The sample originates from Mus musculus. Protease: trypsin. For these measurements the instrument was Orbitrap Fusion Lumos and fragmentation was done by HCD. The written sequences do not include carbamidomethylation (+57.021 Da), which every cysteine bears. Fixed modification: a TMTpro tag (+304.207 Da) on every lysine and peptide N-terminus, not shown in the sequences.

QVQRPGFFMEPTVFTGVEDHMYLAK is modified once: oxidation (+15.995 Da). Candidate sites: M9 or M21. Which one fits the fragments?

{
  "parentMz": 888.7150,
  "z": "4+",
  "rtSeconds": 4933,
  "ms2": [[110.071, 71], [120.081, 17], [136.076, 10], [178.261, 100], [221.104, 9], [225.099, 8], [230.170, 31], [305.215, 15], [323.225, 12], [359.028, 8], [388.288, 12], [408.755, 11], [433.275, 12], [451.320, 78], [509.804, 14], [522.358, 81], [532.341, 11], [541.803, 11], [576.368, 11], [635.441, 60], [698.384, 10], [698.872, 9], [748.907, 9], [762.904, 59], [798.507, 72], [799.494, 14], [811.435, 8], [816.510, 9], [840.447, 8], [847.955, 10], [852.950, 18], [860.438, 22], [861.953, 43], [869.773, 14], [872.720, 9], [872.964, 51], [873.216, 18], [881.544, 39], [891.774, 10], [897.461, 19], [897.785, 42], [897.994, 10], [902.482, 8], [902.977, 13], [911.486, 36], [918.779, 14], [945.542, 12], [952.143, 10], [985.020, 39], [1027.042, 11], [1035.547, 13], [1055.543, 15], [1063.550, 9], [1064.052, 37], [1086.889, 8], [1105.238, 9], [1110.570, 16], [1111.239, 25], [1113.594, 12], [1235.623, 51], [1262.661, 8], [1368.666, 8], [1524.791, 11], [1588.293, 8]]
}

Assigned site M21: QVQRPGFFMEPTVFTGVEDHM[+15.9949]YLAK. Fits M21, not M9: b10++ at 762.904, b12++ at 861.953 and b19++ at 1235.623.

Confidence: confident
Annotation: 522.358 y2, 451.320 y1, 798.507 y4, 110.071 imm(H), 635.441 y3, 762.904 b10++, 1235.623 b19++, 861.953 b12++, 985.020 b14++, 881.544 y5-CH4SO, 1064.052 b16++, 911.486 b13++, 852.950 b12-H2O++, 120.081 imm(F), 305.215 cleaved tag, 1055.543 b16-NH3++, 918.779 b21+++, 869.773 b20+++, 509.804 y6-CH4SO++, 1035.547 b15++, 902.977 b13-NH3++, 433.275 b1, 1113.594 b17++, 945.542 y5, 541.803 y6++, 532.341 b2, 408.755 b4++, 1524.791 b10, 1027.042 b15-NH3++, 698.384 b9++, 136.076 imm(Y), 816.510 b4, 872.720 p-CH4SO++++, 1368.666 y21++, 902.482 b13-H2O++, 811.435 b11++